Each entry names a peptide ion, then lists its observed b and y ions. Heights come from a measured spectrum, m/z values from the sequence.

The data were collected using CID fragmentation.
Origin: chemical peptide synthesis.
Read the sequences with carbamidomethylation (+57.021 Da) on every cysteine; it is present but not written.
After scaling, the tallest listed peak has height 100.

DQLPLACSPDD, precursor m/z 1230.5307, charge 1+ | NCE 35
[346.124, 1] "y(3)+"
[433.157, 2] "y(4)+"
[567.314, 1] "b(5)+"
[593.187, 6] "y(5)+"
[638.351, 13] "b(6)+"
[664.224, 9] "y(6)+"
[777.308, 2] "y(7)+"
[798.381, 23] "b(7)+"
[874.361, 100] "y(8)+"
[885.413, 48] "b(8)+"
[987.445, 24] "y(9)+"
[1097.493, 7] "b(10)+"
[1115.504, 2] "y(10)+"

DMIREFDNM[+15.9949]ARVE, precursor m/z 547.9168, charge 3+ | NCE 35
[247.075, 27] "b(2)+"
[311.155, 10] "y(5)++"
[360.159, 20] "b(3)+"
[368.176, 20] "y(6)++"
[396.689, 3] "b(6)++"
[403.230, 23] "y(3)+"
[425.690, 13] "y(7)++"
[454.203, 10] "b(7)++"
[474.267, 73] "y(4)+"
[499.224, 13] "y(8)++"
[511.224, 100] "b(8)++"
[516.260, 13] "b(4)+"
[584.742, 37] "b(9)++"
[620.260, 7] "b(10)++"
[621.302, 20] "y(5)+"
[641.796, 40] "y(10)++"
[645.302, 7] "b(5)+"
[698.311, 100] "b(11)++"
[735.345, 7] "y(6)+"
[747.845, 97] "b(12)++"
[792.371, 7] "b(6)+"
[850.372, 7] "y(7)+"
[907.398, 10] "b(7)+"
[1021.441, 3] "b(8)+"

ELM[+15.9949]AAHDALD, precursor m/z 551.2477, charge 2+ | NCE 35
[243.134, 1] "b(2)+"
[247.129, 11] "y(2)+"
[390.169, 2] "b(3)+"
[428.187, 12] "b(8)++"
[430.184, 5] "y(8)++"
[433.193, 1] "y(4)+"
[461.206, 3] "b(4)+"
[484.729, 86] "b(9)++"
[486.726, 3] "y(9)++"
[532.244, 1] "b(5)+"
[570.252, 7] "y(5)+"
[641.289, 5] "y(6)+"
[669.302, 2] "b(6)+"
[712.326, 100] "y(7)+"
[784.329, 2] "b(7)+"
[855.367, 28] "b(8)+"
[859.361, 7] "y(8)+"
[968.451, 14] "b(9)+"

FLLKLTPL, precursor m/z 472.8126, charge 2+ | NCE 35
[229.155, 41] "y(2)+"
[261.160, 37] "b(2)+"
[330.202, 4] "y(3)+"
[358.739, 2] "b(6)++"
[374.244, 5] "b(3)+"
[407.265, 31] "b(7)++"
[443.286, 4] "y(4)+"
[502.339, 3] "b(4)+"
[571.381, 11] "y(5)+"
[615.423, 4] "b(5)+"
[684.465, 100] "y(6)+"
[716.471, 50] "b(6)+"
[797.549, 3] "y(7)+"
[813.523, 23] "b(7)+"

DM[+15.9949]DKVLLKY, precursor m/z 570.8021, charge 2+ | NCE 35
[182.081, 12] "y(1)+"
[263.070, 6] "b(2)+"
[268.676, 2] "y(4)++"
[310.176, 37] "y(2)+"
[359.676, 2] "b(6)++"
[378.097, 5] "b(3)+"
[382.257, 1] "y(6)++"
[416.218, 2] "b(7)++"
[423.260, 11] "y(3)+"
[480.265, 36] "b(8)++"
[506.192, 8] "b(4)+"
[513.289, 34] "y(8)++"
[536.344, 11] "y(4)+"
[605.260, 10] "b(5)+"
[635.413, 7] "y(5)+"
[718.344, 27] "b(6)+"
[763.508, 9] "y(6)+"
[831.428, 100] "b(7)+"
[878.535, 10] "y(7)+"
[959.523, 15] "b(8)+"

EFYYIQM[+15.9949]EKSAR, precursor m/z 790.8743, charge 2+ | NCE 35
[277.118, 17] "b(2)+"
[333.188, 42] "y(3)+"
[440.182, 42] "b(3)+"
[461.283, 33] "y(4)+"
[489.755, 8] "y(8)++"
[571.287, 50] "y(9)++"
[590.326, 33] "y(5)+"
[603.245, 25] "b(4)+"
[652.819, 92] "y(10)++"
[716.329, 25] "b(5)+"
[726.353, 42] "y(11)++"
[737.361, 50] "y(6)+"
[844.388, 8] "b(6)+"
[865.420, 100] "y(7)+"
[978.504, 92] "y(8)+"
[1120.466, 8] "b(8)+"
[1141.567, 58] "y(9)+"
[1304.630, 8] "y(10)+"
[1406.630, 8] "b(11)+"

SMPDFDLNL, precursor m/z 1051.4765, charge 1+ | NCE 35
[578.228, 3] "b(5)+"
[621.324, 3] "y(5)+"
[693.255, 4] "b(6)+"
[806.339, 13] "b(7)+"
[833.404, 100] "y(7)+"
[920.382, 15] "b(8)+"

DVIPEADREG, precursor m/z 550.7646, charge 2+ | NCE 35
[215.103, 16] "b(2)+"
[328.187, 25] "b(3)+"
[361.183, 1] "y(3)+"
[387.175, 37] "y(7)++"
[443.717, 14] "y(8)++"
[476.210, 2] "y(4)+"
[513.249, 2] "b(9)++"
[625.319, 1] "b(6)+"
[676.290, 1] "y(6)+"
[773.342, 100] "y(7)+"
[886.427, 5] "y(8)+"

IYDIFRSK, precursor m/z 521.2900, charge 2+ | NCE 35
[234.145, 3] "y(2)+"
[277.155, 16] "b(2)+"
[325.703, 4] "y(5)++"
[383.216, 14] "y(6)++"
[390.246, 9] "y(3)+"
[392.182, 32] "b(3)+"
[448.237, 1] "b(7)++"
[464.748, 50] "y(7)++"
[505.266, 3] "b(4)+"
[537.314, 35] "y(4)+"
[650.398, 32] "y(5)+"
[652.334, 1] "b(5)+"
[765.425, 100] "y(6)+"
[808.435, 5] "b(6)+"
[895.467, 5] "b(7)+"
[928.489, 14] "y(7)+"

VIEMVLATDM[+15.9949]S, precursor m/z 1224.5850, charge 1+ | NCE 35
[342.202, 1] "b(3)+"
[368.112, 2] "y(3)+"
[469.160, 6] "y(4)+"
[473.243, 15] "b(4)+"
[540.197, 19] "y(5)+"
[572.311, 35] "b(5)+"
[653.281, 42] "y(6)+"
[685.395, 72] "b(6)+"
[752.349, 10] "y(7)+"
[756.432, 100] "b(7)+"
[857.480, 42] "b(8)+"
[883.390, 16] "y(8)+"
[972.507, 42] "b(9)+"
[1012.433, 9] "y(9)+"
[1119.542, 84] "b(10)+"